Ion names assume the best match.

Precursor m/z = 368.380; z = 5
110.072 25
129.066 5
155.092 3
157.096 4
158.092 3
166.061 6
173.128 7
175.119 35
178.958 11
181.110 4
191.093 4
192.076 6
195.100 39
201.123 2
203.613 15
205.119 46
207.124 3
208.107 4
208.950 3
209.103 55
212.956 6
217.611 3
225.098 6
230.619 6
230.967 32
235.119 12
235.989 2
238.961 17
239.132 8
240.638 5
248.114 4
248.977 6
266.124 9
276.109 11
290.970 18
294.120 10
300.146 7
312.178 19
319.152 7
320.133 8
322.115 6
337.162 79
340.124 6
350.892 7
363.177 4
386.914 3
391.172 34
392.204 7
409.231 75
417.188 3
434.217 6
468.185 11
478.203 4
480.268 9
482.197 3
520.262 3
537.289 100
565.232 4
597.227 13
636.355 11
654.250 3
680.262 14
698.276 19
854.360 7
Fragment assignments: 175.119 = y1; 312.178 = y2; 409.231 = y3; 205.119 = y3++; 480.268 = y4; 240.638 = y4++; 537.289 = y5; 636.355 = y6; 209.103 = b2; 337.162 = b3; 434.217 = b4; 217.611 = b4++; 158.092 = y1-NH3; 392.204 = y3-NH3; 520.262 = y5-NH3; 191.093 = b2-H2O; 319.152 = b3-H2O; 320.133 = b3-NH3; 417.188 = b4-NH3; 478.203 = b9-NH3++; 181.110 = a2; 129.066 = internal-GA; 157.096 = internal-VG; 173.128 = internal-TV-CO; 201.123 = internal-TV; 207.124 = internal-PH-CO; 225.098 = internal-SH; 235.119 = internal-PH; 266.124 = internal-HQ; 322.115 = internal-DSH-H2O; 340.124 = internal-DSH; 363.177 = internal-HQP; 468.185 = internal-DSHQ; 482.197 = internal-SHQE; 110.072 = H immonium
Interpretation: AHQPADSHQETVGAPHR, probability 99%
Elemental formula: C76H116N28O26 | Theoretical neutral mass: 1836.8616 Da | Intensity explained: 65% | Bond coverage: 9 of 16 | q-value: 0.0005 | From protein: SFRICE_029395 (SFRICE_029395, A0A2H1W011) | Position in protein: 239-255 | Taxon: Spodoptera frugiperda | Neutral mass: 1836.864 Da | Order not shown by the fragments: A1-H2, A5-T11

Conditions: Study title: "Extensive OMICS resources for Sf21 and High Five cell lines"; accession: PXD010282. Species listed for the study: Spodoptera frugiperda and Trichoplusia ni. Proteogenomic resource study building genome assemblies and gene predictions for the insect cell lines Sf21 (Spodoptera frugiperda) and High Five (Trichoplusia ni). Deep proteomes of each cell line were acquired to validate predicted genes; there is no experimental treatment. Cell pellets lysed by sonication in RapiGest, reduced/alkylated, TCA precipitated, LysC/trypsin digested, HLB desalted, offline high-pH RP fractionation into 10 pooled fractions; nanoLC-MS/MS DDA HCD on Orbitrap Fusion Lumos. Experimental condition: strain: Sf21; material: cells; extract: tryptic peptides, high pH reversed-phase prefractionated; method: MaxQuant Andromeda peak list, HCD FTMS. The protease used was trypsin. Fragments with a clear isotope pattern were recalculated as singly charged ions.